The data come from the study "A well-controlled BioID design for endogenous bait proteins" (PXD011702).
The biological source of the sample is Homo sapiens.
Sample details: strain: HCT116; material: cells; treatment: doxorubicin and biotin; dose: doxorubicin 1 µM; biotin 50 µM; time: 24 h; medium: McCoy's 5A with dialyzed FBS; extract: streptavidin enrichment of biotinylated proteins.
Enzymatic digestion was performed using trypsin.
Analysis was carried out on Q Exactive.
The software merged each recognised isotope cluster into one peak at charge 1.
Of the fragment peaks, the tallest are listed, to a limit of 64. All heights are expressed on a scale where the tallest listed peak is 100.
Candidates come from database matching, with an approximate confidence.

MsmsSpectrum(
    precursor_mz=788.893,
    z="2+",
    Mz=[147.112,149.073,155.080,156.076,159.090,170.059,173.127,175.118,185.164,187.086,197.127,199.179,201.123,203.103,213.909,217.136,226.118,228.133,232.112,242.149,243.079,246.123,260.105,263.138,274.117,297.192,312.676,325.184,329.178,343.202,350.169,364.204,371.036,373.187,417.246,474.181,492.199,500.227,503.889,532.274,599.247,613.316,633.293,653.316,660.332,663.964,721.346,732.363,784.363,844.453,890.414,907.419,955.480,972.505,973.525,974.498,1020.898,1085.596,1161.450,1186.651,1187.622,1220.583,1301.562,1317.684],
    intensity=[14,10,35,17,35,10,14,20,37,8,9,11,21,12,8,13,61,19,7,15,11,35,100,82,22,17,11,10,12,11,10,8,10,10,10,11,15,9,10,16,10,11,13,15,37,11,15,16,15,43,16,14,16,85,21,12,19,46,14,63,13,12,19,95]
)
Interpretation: MQMTIQALQDELR, 0.99
Mods: none | Elemental formula: C65H113N19O22S2 | Theoretical neutral mass: 1575.7749 Da | Matched intensity: 42% | Cleavages seen: 9 of 12 | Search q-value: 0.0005 | Observed mass: 1575.771 Da | Cleavage: one end was not made by the enzyme | Stretches of unproven order: M1-Q2, A7-L8, E11-L12
Annotated peaks: y1 at 175.118, a2 at 232.112, int(IQ) at 242.149, b2-NH3 at 243.079, b2 at 260.105, y3 at 417.246, b4-H2O at 474.181, b4 at 492.199, y4 at 532.274, y5 at 660.332, y7 at 844.453, y8-NH3 at 955.480, y8 at 972.505, y9 at 1085.596, y10 at 1186.651, y11 at 1317.684